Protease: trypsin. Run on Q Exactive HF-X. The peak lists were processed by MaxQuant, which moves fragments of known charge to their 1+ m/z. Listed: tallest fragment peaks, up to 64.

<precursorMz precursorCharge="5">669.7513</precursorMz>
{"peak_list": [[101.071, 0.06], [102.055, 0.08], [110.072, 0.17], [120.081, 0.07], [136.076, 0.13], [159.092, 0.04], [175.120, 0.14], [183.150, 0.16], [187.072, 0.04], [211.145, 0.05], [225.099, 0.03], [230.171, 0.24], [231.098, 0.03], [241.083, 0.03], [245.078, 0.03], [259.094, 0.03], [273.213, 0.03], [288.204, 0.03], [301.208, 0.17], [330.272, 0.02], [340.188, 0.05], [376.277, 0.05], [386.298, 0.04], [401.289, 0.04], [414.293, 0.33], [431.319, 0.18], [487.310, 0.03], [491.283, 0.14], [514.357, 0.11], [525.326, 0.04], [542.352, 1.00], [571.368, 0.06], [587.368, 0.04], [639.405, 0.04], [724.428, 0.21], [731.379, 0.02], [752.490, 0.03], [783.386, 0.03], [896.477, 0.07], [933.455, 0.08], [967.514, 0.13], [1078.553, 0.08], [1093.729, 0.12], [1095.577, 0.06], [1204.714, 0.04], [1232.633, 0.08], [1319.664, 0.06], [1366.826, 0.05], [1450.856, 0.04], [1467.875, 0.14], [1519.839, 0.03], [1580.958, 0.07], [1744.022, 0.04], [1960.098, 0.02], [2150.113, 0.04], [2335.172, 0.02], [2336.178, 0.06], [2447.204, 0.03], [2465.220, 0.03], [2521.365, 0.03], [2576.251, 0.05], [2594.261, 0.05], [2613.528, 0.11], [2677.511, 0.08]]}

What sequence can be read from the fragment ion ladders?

The precursor, m/z 669.7513 with charge state 5+, has neutral mass 3343.720 Da.

y ions in order from the C-terminus, measured from water plus a proton (19.018):
y1 175.120: +156.102 = R
y2 288.204: +113.084 = L/I
y3 401.289: +113.085 = L/I
y4 587.368: +186.079 = W
y5 724.428: +137.060 = H
y7 896.477: +172.049 = a gap that could be D + G
y8 967.514: +71.037 = A
y9 1095.577: +128.063 = Q
y10 1232.633: +137.056 = H
y11 1319.664: +87.031 = S
y? 2335.172: +1015.508 = an open gap
MH+ exceeds the last y ion by 1009.56, corresponding to an open gap

b ions, from the N-terminus, starting at a proton (1.007):
b1 301.208: +300.201 = A with the terminal +229.16
b2 414.293: +113.085 = L/I
b3 542.352: +128.059 = Q
b4 639.405: +97.053 = P
b5 752.490: +113.085 = L/I

The complement of y 2335.172 lies 258.07 from b 752.490: maybe E + E

From these steps alone: [TMT6plex]-ALQPL{258.07}{1015.508}SHQA{172.049}HWLLR. Mass does not tell L from I, so L stands for either.

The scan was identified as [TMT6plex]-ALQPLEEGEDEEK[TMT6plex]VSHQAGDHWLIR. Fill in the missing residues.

258.07 Da is EE, whose residues add up to 258.085.
1015.508 Da is GEDEEK[TMT6plex]V, whose residues add up to 1015.502.
172.049 Da is GD, whose residues add up to 172.048.
The peptide's calculated mass is 3343.720 Da.

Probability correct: 0.99
Fragment assignments: y1 = 175.120 | y2 = 288.204 | y3 = 401.289 | y4 = 587.368 | y5 = 724.428 | y7 = 896.477 | y8 = 967.514 | y9 = 1095.577 | y10 = 1232.633 | y11 = 1319.664 | y18 = 2335.172 | b1 = 301.208 | b2 = 414.293 | b3 = 542.352 | b4 = 639.405 | b5 = 752.490 | y9-NH3 = 1078.553 | y19-NH3 = 2447.204 | y20-NH3 = 2576.251 | b3-NH3 = 525.326 | a1 = 273.213 | a2 = 386.298 | a3 = 514.357 | PL-CO internal = 183.150 | EG internal = 187.072 | PL internal = 211.145 | SH internal = 225.099 | EE-CO internal = 231.098 | EE-H2O internal = 241.083 | ED internal = 245.078 | EE internal = 259.094 | PLE internal = 340.188 | EK[TMT6plex] internal = 487.310 | DEEK[TMT6plex] internal = 731.379 | immonium Q = 101.071 | immonium E = 102.055 | immonium H = 110.072 | immonium W = 159.092 | tag ion = 230.171 | y18 13C = 2336.178